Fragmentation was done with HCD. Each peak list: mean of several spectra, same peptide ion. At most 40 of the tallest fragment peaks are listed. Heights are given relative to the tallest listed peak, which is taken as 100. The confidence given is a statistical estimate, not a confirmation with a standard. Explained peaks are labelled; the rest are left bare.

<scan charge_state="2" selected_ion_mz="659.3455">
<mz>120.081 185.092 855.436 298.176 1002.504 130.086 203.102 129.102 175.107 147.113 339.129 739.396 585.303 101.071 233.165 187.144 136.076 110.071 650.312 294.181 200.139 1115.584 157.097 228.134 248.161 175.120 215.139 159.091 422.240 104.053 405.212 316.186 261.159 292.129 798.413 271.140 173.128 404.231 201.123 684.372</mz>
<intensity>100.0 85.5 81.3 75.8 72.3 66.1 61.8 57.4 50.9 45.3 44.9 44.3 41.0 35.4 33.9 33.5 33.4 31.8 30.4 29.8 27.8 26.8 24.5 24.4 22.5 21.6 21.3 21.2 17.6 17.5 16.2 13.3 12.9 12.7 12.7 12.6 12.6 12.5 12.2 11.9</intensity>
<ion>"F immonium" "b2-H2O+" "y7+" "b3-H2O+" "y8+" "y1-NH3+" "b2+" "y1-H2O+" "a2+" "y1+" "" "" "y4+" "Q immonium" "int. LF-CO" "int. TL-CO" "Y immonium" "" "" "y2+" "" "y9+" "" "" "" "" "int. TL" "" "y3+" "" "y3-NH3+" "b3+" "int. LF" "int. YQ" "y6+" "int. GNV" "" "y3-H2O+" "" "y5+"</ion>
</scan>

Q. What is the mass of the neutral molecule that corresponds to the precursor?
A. The calculation (m/z − 1.00728) × 2 returns 1316.676 Da.

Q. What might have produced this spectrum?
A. {"TTLFGNVYQFK": "99%"}